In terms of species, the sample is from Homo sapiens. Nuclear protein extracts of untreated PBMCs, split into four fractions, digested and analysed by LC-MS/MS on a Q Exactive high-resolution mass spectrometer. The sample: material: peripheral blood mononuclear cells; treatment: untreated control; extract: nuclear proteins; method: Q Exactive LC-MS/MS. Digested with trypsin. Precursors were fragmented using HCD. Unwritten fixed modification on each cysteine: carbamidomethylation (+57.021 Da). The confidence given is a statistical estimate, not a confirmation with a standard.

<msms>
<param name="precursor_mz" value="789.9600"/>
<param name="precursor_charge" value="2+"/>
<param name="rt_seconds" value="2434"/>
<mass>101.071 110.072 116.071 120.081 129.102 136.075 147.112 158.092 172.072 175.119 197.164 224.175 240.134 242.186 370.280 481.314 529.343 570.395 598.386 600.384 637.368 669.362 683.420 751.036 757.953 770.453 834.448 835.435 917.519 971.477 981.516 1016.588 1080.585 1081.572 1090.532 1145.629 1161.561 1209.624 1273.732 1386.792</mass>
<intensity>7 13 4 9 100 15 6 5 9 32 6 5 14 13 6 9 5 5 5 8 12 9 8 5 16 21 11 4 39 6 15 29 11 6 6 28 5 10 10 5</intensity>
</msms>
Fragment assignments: y1+ 175.119; y5+ 529.343; y6+ 600.384; y8+ 834.448; y9+ 981.516; y10+ 1080.585; y11+ 1209.624; y12++ 669.362; b2+ 242.186; b3+ 370.280; b5+ 598.386; y1-NH3+ 158.092; y7-CH4SO+ 683.420; y8-CH4SO+ 770.453; y9-CH4SO+ 917.519; y10-CH4SO+ 1016.588; y11-CH4SO+ 1145.629; y12-CH4SO++ 637.368; b2-H2O+ 224.175; b4-H2O+ 481.314; a5+ 570.395; precursor-CH4SO++ 757.953; F immonium 120.081
Proposed peptide: KLKEVFSM[Oxidation]AGVVVR (good, 90%)
Modifications: oxidation on M8
Precursor mass error: +5.8 ppm
Protein match: Heterogeneous nuclear ribonucleoprotein M (HNRNPM, P52272)
Residues: 219-232
Taxon: Homo sapiens
Residues the ladder does not order: K1-L2, S7-M8, G10-V13